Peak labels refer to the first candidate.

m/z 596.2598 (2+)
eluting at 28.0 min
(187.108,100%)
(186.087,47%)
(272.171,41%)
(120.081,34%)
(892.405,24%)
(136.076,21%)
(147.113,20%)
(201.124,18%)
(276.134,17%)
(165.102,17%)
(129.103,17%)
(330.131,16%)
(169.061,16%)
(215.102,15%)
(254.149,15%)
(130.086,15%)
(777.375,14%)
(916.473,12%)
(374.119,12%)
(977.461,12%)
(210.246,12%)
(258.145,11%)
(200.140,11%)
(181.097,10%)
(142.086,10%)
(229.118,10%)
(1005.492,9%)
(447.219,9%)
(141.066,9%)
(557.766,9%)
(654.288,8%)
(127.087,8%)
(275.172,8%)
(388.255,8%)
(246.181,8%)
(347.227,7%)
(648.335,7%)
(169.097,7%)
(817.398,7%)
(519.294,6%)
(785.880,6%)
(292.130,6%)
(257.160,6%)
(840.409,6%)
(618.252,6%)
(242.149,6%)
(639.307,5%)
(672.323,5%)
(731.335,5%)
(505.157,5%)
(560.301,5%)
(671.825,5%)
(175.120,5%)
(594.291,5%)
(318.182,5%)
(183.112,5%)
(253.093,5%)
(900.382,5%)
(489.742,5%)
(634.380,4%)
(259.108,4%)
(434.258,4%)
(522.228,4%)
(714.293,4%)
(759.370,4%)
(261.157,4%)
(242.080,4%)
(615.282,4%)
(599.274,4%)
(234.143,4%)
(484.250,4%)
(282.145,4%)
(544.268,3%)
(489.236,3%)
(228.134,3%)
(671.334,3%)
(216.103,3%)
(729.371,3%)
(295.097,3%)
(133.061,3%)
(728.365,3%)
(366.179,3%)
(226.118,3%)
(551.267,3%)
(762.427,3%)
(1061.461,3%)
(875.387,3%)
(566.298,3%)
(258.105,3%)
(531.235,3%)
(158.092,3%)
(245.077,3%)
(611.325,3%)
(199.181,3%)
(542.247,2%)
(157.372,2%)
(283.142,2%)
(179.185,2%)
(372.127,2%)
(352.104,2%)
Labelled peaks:
m/z 136.076: immonium Y
m/z 158.092: y1-NH3
m/z 175.120: y1
m/z 272.171: y2
m/z 292.130: b2
m/z 484.250: y4
m/z 599.274: y5
m/z 714.293: y6
m/z 900.382: y7
Potential peptides:
#1 YQWDDPDPR | more likely than not, 80%
Observed mass: 1190.505 Da

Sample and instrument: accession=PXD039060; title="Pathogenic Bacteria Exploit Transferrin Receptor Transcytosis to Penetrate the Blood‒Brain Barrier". The sample under study is from Homo sapiens. Recorded for this sample: strain: HBMEC (human brain microvascular endothelial cells). Digest: trypsin. The fragmentation method was HCD, and the measurements were made on Q Exactive HF.